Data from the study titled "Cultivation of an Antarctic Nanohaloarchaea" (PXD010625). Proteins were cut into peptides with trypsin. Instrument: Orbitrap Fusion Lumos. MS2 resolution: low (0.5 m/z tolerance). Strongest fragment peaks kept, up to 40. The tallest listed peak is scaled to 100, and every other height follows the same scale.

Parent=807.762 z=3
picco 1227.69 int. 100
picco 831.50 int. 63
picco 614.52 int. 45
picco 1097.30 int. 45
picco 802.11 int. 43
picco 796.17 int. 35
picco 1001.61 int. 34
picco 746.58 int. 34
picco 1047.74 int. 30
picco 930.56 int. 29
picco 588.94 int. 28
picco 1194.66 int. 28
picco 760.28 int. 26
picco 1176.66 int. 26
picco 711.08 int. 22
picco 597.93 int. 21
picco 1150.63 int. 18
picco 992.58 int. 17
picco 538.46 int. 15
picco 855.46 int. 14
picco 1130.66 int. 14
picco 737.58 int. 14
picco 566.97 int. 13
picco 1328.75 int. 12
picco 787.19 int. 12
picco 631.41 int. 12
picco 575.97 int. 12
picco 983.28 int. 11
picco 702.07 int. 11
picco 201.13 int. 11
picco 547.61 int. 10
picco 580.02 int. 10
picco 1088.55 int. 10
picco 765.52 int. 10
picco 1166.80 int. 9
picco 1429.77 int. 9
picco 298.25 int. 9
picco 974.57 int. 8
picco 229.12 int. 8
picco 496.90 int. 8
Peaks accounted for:
mz,ion
631.41,y5
831.50,y7
930.56,y8
1001.61,y9
1130.66,y10
1227.69,y11
614.52,y11++
1328.75,y12
1429.77,y13
983.28,y17++
1047.74,y18++
1097.30,y19++
229.12,b2
855.46,b7
992.58,b8
496.90,b8++
547.61,b9++
1194.66,b10
711.08,b12++
746.58,b13++
796.17,b14++
1176.66,b10-H2O
588.94,b10-H2O++
702.07,b12-H2O++
737.58,b13-H2O++
787.19,b14-H2O++
201.13,a2
597.93,b10++ or b16+++
1088.55,y19-NH3++ or y19-H2O++
802.11,precursor-H2O+++
Rank 1: EVVEERLHTTPEAVAELNTRK
Conf.: very strong
Other contenders: none found
Modifications: none
Explained intensity: 86%
Cleavages seen: 12 of 20
Neutral mass: 2420.264 Da